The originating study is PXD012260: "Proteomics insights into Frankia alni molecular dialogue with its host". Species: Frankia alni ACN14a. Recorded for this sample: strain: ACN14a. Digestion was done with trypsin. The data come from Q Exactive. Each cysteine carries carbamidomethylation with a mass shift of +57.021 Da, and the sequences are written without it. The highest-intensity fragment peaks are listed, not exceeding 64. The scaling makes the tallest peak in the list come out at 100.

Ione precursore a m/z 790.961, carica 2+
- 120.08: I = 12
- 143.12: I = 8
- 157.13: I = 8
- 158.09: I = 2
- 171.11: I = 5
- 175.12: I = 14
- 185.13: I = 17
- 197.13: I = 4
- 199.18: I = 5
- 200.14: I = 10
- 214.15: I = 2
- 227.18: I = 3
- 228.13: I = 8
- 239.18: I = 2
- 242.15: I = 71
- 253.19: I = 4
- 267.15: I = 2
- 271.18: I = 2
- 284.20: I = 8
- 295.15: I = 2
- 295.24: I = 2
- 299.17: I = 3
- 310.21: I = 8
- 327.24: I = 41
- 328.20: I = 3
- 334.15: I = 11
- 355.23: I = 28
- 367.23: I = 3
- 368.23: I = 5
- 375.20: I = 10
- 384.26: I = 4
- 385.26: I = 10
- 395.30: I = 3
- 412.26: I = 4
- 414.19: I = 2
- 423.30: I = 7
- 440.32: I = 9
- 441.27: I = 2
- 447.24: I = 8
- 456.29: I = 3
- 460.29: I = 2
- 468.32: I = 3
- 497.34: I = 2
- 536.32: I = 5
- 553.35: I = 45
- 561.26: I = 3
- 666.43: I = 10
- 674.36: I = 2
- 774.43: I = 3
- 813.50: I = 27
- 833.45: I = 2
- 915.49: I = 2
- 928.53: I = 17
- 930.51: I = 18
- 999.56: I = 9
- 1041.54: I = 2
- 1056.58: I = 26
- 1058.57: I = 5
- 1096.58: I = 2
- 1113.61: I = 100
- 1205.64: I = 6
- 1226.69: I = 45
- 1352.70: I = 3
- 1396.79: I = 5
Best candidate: LAGLLGGADFLPAPLR
How sure: almost certain
PTMs: none; Elemental formula: C74H121N19O19; Matched intensity: 80%; Bond coverage: 13 of 15; Protein match: Halogenase (FRAAL0926, Q0RS73); Species: Frankia alni; Observed mass: 1579.907 Da; Residues whose order the peaks leave open: L1-A2, P14-L15
Ion assignments: 175.12 (y1), 385.26 (y3), 456.29 (y4), 553.35 (y5), 666.43 (y6), 813.50 (y7), 928.53 (y8), 999.56 (y9), 1056.58 (y10), 1113.61 (y11), 1226.69 (y12), 1396.79 (y14), 185.13 (b2), 242.15 (b3), 355.23 (b4), 468.32 (b5), 915.49 (b10), 158.09 (y1-NH3), 271.18 (y2-NH3), 368.23 (y3-NH3), 536.32 (y5-NH3), 1096.58 (y11-NH3), 157.13 (a2), 214.15 (a3), 327.24 (a4), 440.32 (a5), 143.12 (int. GL-CO), 171.11 (int. GL), 199.18 (int. LL-CO), 227.18 (int. LL), 228.13 (int. LGG), 284.20 (int. GLL), 299.17 (int. LGGA), 120.08 (imm. F)